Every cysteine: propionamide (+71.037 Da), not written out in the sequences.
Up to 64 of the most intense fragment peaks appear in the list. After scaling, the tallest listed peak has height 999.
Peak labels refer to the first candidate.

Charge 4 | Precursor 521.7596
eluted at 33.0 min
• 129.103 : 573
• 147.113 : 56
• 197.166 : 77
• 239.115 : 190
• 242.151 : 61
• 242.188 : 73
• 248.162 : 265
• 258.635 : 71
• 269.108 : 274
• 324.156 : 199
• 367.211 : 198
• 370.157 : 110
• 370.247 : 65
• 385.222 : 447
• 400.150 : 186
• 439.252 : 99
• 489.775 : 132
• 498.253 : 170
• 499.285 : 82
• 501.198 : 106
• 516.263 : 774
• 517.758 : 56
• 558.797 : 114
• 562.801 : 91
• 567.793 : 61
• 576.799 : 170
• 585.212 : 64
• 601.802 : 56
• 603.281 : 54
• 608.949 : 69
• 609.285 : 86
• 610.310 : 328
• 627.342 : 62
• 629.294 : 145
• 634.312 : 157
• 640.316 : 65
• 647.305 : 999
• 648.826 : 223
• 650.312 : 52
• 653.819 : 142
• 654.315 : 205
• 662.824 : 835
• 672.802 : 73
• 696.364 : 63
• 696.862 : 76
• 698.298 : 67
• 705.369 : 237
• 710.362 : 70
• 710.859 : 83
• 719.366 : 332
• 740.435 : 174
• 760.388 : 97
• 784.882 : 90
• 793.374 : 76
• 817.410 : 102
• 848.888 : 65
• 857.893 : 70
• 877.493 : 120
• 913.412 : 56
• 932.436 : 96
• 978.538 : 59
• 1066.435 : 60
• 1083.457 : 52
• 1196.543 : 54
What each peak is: 129.103: y1-H2O | 147.113: y1 | 239.115: internal HT | 242.151: internal LQ | 242.188: b2 | 248.162: y2 | 258.635: y4^2+ | 269.108: internal MH | 324.156: y5^2+ | 367.211: y3-H2O | 370.157: internal MHT | 370.247: b3 | 385.222: y3 | 400.150: internal MMH | 439.252: b8^2+ | 489.775: b9^2+ | 498.253: y4-H2O | 499.285: b4 | 501.198: internal MMHT | 516.263: y4 | 567.793: b10-H2O^2+ | 576.799: b10^2+ | 629.294: y5-H2O | 634.312: b11^2+ | 647.305: y5 | 653.819: b12-H2O^2+ | 654.315: b12-NH3^2+ | 662.824: b12^2+ | 672.802: y11^2+ | 710.362: b13-H2O^2+ | 710.859: b13-NH3^2+ | 719.366: b13^2+ | 740.435: b7 | 760.388: y6 | 784.882: b14^2+ | 793.374: y14^2+ | 817.410: y7 | 848.888: y15-H2O^2+ | 857.893: y15^2+ | 877.493: b8 | 913.412: y16-NH3^2+ | 932.436: y8 | 978.538: b9
Hits:
* KLQEAGIHTCN[Deamidated]GLMMHTK	99%
Formula: C87H146N26O27S3
Monoisotopic mass: 2083.0013 Da
Precursor error: +3.8 ppm
Explained intensity: 81%
Bonds covered: 14 of 17
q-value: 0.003
Order not fixed by the main ion series: K1-L2, A5-I7

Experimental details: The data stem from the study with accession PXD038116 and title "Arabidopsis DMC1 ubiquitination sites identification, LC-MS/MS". Experimental condition: organism: Arabidopsis thaliana; material: recombinant DMC1 protein purified from Escherichia coli; treatment: in vitro ubiquitination assay. The digest was prepared with trypsin. The mass spectrometer was Orbitrap Fusion Lumos.